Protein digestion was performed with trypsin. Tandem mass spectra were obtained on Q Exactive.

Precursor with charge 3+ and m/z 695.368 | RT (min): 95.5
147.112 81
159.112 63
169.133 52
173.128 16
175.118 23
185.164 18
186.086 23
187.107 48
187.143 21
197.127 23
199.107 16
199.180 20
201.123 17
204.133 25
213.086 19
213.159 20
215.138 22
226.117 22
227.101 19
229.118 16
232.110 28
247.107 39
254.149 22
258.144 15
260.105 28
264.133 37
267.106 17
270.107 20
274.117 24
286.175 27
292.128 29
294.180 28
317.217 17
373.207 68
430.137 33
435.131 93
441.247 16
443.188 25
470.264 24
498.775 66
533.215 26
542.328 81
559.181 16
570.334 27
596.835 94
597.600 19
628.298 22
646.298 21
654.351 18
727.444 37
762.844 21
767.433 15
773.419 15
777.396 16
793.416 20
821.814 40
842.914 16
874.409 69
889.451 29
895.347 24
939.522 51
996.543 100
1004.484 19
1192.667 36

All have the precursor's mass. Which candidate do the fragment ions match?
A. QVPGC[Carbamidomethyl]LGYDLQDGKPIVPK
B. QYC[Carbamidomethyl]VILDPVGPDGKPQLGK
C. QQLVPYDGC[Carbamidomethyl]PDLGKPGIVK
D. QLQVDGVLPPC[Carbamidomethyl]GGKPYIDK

Answer: B (QYC[Carbamidomethyl]VILDPVGPDGKPQLGK).

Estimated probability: 99%
Assigned peaks:
- 147.112: y1+
- 204.133: y2+
- 317.217: y3+
- 159.112: y3++
- 542.328: y5+
- 727.444: y7+
- 939.522: y9+
- 470.264: y9++
- 996.543: y10+
- 498.775: y10++
- 1192.667: y12+
- 596.835: y12++
- 654.351: y13++
- 767.433: y15++
- 292.128: b2+
- 777.396: b6+
- 187.107: y2-NH3+
- 274.117: b2-H2O+
- 435.131: b3-NH3+
- 533.215: b4-H2O+
- 646.298: b5-H2O+
- 874.409: b7-H2O+
- 264.133: a2+
- 169.133: int PV-CO
- 185.164: int VI-CO
- 197.127: int PV
- 201.123: int LD-CO
- 213.086: int DP
- 213.159: int VI
- 226.117: int PQ
- 229.118: int LD
- 232.110: int C[Carbamidomethyl]V-CO
- 254.149: int PVG
- 260.105: int C[Carbamidomethyl]V
- 270.107: int GPD